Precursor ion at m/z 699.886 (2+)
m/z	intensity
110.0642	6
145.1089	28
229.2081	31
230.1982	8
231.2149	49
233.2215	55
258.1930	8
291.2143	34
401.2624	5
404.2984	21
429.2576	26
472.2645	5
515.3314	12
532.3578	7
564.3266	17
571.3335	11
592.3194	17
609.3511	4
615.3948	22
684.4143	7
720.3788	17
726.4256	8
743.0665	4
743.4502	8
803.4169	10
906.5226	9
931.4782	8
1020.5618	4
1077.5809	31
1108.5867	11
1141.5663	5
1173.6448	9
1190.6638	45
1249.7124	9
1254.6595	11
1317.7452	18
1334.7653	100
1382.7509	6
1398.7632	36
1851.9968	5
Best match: (+144.10)-LGNYQM(+15.99)QLK(+144.10)
How sure: almost certain
Bonds covered: 7 of 8 | Measured neutral mass: 1397.757 Da | Order taken from the database: G2-N3
Matched peaks: 145.1089 -> cleaved tag, 230.1982 -> a1, 258.1930 -> b1, 291.2143 -> y1, 401.2624 -> a3, 404.2984 -> y2, 429.2576 -> b3, 515.3314 -> y3-NH3, 532.3578 -> y3, 564.3266 -> a4, 592.3194 -> b4, 615.3948 -> y4-CH4SO, 720.3788 -> b5, 743.4502 -> y5-CH4SO, 803.4169 -> b6-CH4SO, 931.4782 -> b7-CH4SO, 1020.5618 -> y7-CH4SO, 1077.5809 -> y8-CH4SO, 1398.7632 -> precursor

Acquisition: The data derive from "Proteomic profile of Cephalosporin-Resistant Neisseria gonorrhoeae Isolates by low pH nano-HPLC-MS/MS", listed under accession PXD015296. The sample was obtained from Neisseria gonorrhoeae. The sample: material: cells; medium: GC agar; time: 20 h growth; extract: whole-cell lysate, tryptic peptides; itraq channels: reference strain ATCC 49226 (114) and three cephalosporin-resistant clinical isolates (115, 116, 117). The proteins had been digested by trypsin. MS used: Q Exactive.